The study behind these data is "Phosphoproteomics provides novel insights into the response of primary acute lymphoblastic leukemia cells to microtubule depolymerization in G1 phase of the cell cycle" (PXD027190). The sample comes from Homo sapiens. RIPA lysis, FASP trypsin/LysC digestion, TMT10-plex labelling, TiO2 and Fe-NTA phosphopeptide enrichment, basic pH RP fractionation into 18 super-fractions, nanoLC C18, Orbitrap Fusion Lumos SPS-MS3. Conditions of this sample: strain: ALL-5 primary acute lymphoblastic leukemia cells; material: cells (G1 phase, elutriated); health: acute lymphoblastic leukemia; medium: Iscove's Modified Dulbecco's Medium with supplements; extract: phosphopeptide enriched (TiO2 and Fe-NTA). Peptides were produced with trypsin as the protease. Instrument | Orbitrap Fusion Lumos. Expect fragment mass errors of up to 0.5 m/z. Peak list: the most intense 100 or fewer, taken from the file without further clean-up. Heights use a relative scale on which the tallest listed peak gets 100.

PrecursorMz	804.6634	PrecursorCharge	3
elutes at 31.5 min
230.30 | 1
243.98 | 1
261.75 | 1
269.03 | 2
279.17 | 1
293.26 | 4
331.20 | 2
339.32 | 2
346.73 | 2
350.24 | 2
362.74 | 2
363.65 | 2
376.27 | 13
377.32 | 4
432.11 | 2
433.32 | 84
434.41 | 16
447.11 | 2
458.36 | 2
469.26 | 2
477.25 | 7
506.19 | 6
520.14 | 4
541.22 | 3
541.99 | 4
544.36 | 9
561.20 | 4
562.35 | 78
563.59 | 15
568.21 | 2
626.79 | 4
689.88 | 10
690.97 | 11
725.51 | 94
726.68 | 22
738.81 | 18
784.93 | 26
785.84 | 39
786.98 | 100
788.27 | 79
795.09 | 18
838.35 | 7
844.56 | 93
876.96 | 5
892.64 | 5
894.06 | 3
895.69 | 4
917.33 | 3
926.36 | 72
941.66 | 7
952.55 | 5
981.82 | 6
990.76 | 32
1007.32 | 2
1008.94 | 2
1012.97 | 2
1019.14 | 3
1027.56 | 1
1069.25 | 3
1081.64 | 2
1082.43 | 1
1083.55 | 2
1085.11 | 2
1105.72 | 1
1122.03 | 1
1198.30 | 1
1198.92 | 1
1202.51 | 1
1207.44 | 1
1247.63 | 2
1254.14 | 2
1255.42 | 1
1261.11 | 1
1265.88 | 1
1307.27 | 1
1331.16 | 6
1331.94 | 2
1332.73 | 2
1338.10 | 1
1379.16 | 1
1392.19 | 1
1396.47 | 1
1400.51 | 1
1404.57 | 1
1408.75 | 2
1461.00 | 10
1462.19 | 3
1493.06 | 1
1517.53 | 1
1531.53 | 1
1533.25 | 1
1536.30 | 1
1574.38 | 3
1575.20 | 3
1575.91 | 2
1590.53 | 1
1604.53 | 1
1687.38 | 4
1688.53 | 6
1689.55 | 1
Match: [+229.1629]-FES[+79.9663]C[+57.0215]S[+79.9663]SDEEGGLYEGK[+229.1629], 0.50; else [+229.1629]-FES[+79.9663]C[+57.0215]SS[+79.9663]DEEGGLYEGK[+229.1629], 0.35; else [+229.1629]-FESC[+57.0215]S[+79.9663]S[+79.9663]DEEGGLYEGK[+229.1629], 0.15
Protein: Regulator of G-protein signaling 12 (RGS12, O14924) | Species: Homo sapiens | Observed mass: 2410.968 Da
Assigned peaks, assuming the first: 376.27 (y1), 433.32 (y2), 562.35 (y3), 725.51 (y4), 838.35 (y5), 895.69 (y6), 952.55 (y7), 1081.64 (y8), 541.22 (y8(2+)), 506.19 (b2), 1574.38 (b11), 1687.38 (b12), 844.56 (b12(2+)), 990.76 (b14(2+)), 1069.25 (b6-H2O), 738.81 (b11-H3PO4(2+)), 795.09 (b12-H3PO4(2+)), 876.96 (b13-H3PO4(2+)), 941.66 (b14-H3PO4(2+)), 544.36 (y3-H2O or b6(2+)), 434.41 (y2 M+1), 726.68 (y4 M+1), 1575.20 (b11 M+1)